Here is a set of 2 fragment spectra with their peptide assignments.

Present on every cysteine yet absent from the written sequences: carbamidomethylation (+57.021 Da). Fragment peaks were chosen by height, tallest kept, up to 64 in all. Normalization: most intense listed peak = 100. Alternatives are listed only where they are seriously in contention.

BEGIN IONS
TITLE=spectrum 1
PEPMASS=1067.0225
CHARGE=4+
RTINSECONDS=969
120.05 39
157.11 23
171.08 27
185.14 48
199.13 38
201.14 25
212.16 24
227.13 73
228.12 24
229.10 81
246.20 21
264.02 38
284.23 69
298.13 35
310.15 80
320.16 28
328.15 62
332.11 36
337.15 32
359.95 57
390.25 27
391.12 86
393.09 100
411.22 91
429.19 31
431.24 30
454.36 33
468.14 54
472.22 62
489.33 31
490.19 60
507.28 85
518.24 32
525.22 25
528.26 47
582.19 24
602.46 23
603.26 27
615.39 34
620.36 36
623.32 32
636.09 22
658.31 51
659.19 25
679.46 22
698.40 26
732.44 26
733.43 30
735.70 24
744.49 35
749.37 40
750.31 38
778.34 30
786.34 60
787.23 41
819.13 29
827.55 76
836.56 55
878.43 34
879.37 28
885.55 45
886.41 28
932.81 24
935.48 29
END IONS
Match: QHAAVLEEGVLNPETTVVAIFPSPMMYAGPTEVQWHCR
Estimated confidence: 90%
Modifications: only the fixed ones | Cleavages seen: 11 of 37
Matched peaks:
- imm. F, 120.05
- y1-H2O, 157.11
- b3-NH3, 320.16
- b3, 337.15
- b4-H2O, 390.25
- y3, 472.22
- b5, 507.28
- b6-NH3, 603.26
- b6, 620.36
- y4, 658.31
- y4 isotope, 659.19
- b7-NH3, 732.44
- b14++, 744.49
- b7, 749.37
- y5, 786.34
- b8, 878.43
- y6, 885.55
- y6 isotope, 886.41
- b9, 935.48

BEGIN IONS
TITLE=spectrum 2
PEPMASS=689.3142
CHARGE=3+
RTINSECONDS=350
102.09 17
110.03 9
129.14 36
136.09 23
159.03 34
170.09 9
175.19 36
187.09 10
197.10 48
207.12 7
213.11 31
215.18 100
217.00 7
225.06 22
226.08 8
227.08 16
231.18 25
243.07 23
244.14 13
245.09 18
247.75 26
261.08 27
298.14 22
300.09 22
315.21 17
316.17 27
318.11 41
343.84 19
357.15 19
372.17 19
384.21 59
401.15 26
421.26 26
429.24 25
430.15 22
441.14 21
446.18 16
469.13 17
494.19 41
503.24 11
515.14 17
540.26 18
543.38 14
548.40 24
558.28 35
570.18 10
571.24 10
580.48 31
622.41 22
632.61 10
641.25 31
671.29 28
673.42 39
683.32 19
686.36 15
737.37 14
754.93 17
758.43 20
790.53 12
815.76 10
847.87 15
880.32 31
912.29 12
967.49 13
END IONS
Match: ELEDAYWKDDDKHVM(+15.99)R
Estimated confidence: 99%
Modifications: oxidation on M15 | Cleavages seen: 8 of 15
Matched peaks:
- a1, 102.09
- imm. H, 110.03
- imm. Y, 136.09
- imm. W, 159.03
- y1, 175.19
- a2, 215.18
- b2, 243.07
- b3, 372.17
- y3, 421.26
- b5-H2O or y4-H2O, 540.26
- y4 or b5, 558.28
- y9++, 580.48
- y10++, 673.42
- prec-H2O+++, 683.32
- y5, 686.36
- y11++ or b12++, 754.93
- y12++, 790.53
- y13++, 847.87

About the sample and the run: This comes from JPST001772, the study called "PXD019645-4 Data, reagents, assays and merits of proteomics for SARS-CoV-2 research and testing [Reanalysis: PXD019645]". The protease here was trypsin. Instrument of acquisition: Orbitrap Fusion Lumos. Fragment masses are of low resolution, good to about 0.5 m/z.